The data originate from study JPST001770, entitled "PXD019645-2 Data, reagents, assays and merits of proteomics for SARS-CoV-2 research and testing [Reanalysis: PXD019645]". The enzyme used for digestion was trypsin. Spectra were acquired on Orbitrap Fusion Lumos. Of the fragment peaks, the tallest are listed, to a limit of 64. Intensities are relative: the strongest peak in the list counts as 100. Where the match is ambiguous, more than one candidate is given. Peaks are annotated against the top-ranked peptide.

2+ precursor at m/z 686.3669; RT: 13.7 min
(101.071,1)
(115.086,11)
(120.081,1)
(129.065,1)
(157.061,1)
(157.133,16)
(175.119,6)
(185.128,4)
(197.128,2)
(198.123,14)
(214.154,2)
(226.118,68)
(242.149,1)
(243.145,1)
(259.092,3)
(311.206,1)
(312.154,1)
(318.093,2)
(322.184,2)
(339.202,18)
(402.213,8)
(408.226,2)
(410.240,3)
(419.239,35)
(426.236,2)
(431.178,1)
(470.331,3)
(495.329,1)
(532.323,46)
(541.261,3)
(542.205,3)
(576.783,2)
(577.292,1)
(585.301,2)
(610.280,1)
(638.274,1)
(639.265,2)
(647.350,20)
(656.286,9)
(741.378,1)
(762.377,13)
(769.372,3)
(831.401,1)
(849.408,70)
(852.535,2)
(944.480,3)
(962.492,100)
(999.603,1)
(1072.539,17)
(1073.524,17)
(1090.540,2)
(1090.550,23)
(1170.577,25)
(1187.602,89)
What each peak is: y1 +R = 175.119, y2 +F = 322.184, y3 +P = 419.239, y4 +I = 532.323, y5 +D = 647.350, y6 +D = 762.377, y7 +S = 849.408, y8 +L = 962.492, y9 +Q = 1090.550, y10 +P = 1187.602, b2 +AL = 185.128, b4 +PQ = 410.240, y3-17 = 402.213, y7-18 = 831.401, y8-18 = 944.480, y9-18 = 1072.539, y9-17 = 1073.524, y10-17 = 1170.577, y10-18^2+ = 585.301, a2 = 157.133, internal-PQ-28 = 198.123, internal-QL-28 = 214.154, internal-PQ = 226.118, internal-QL = 242.149, internal-SDD = 318.093, internal-LPQ = 339.202, internal-PQLS = 426.236, internal-LSDD = 431.178, internal-PQLSD = 541.261, internal-PQLSDD = 656.286, imm(Q) = 101.071, imm(F) = 120.081
Proposed peptide: ALPQLSDDIPFR (near certain, 99%)
Modified residues: none
Theoretical neutral mass: 1370.7194 Da
Precursor mass error: -0.1 ppm
Matched intensity: 93%
Bonds covered: 10 of 11
Measured neutral mass: 1370.719 Da
Order not fixed by the main ion series: A1-L2